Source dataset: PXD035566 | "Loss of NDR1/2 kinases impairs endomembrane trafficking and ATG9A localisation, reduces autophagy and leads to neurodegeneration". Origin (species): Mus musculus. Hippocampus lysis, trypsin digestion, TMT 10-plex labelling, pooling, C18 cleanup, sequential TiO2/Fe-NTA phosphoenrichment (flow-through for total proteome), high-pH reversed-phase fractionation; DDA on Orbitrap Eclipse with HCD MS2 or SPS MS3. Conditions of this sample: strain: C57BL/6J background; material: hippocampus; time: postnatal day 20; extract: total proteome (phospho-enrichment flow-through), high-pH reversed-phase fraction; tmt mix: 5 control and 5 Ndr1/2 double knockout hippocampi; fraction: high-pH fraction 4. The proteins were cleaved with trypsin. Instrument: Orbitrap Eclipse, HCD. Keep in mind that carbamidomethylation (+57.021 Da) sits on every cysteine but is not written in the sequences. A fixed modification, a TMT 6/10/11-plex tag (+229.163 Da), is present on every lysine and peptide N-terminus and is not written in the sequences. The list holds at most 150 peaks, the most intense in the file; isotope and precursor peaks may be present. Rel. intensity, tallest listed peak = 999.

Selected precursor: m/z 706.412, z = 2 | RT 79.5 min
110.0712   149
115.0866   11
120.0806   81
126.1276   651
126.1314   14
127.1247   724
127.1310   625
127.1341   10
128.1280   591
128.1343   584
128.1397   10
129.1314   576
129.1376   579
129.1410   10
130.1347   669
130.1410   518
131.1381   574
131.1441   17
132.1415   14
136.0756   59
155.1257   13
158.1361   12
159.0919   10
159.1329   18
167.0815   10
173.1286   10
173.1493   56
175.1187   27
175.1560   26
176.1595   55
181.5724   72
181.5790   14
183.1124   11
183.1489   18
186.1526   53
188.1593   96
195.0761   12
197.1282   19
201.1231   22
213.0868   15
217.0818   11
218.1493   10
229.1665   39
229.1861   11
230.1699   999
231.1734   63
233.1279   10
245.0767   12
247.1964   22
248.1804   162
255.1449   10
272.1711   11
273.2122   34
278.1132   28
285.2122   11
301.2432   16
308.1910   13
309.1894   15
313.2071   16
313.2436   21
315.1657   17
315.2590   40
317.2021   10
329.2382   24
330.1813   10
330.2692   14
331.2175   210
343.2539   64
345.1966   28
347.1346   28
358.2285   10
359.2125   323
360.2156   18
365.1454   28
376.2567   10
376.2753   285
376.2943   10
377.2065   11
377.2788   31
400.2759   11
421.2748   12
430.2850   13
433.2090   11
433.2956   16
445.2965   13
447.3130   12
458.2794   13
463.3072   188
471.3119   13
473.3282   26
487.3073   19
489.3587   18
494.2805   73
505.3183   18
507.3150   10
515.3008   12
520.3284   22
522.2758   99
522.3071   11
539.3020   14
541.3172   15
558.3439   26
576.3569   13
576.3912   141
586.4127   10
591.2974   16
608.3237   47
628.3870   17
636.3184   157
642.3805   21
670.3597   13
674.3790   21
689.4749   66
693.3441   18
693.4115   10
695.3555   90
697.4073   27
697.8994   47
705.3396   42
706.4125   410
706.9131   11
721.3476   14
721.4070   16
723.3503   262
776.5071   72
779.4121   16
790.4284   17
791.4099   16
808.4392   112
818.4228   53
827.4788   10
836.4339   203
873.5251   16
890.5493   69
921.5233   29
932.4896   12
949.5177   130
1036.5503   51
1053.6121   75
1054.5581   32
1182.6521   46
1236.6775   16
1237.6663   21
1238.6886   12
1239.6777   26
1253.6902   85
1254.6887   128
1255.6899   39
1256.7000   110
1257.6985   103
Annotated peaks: 376.2753 = y1; 463.3072 = y2; 576.3912 = y3; 689.4749 = y4; 776.5071 = y5; 890.5493 = y6; 1053.6121 = y7; 359.2125 = b1; 522.2758 = b2; 636.3184 = b3; 723.3503 = b4; 836.4339 = b5; 949.5177 = b6; 1036.5503 = b7; 445.2965 = y2-H2O; 873.5251 = y6-NH3; 818.4228 = b5-H2O; 932.4896 = b6-NH3; 331.2175 = a1; 494.2805 = a2; 608.3237 = a3; 695.3555 = a4; 808.4392 = a5; 921.5233 = a6; 697.4073 = precursor-H2O^2; 697.8994 = precursor-NH3^2; 706.4125 = precursor^2; 173.1286 = internal SL-CO; 183.1124 = internal SL-H2O; 201.1231 = internal SL; 278.1132 = internal YN; 315.1657 = internal NSL; 347.1346 = internal YNS-H2O; 365.1454 = internal YNS; 136.0756 = imm Y; 230.1699 = tag ion; 126.1276 = tag reporter; 126.1314 = tag reporter; 127.1247 = tag reporter; 127.1310 = tag reporter; 127.1341 = tag reporter; 128.1280 = tag reporter; 128.1343 = tag reporter; 128.1397 = tag reporter; 129.1314 = tag reporter; 129.1376 = tag reporter; 129.1410 = tag reporter; 130.1347 = tag reporter; 130.1410 = tag reporter; 131.1381 = tag reporter; 131.1441 = tag reporter; 132.1415 = tag reporter iso1; 231.1734 = tag ion iso1; 360.2156 = b1 iso1; 377.2788 = y1 iso1; 706.9131 = precursor^2 iso1
Potential peptides: {"EYNSLLSK": "99%"}
Chemical formula: C58[13C]8H108N12[15N]2O19
Explained intensity: 81%
Bond coverage: 7 of 7
From protein: Rho GTPase-activating protein 21 (Arhgap21, Q6DFV3)
Location: 1054-1061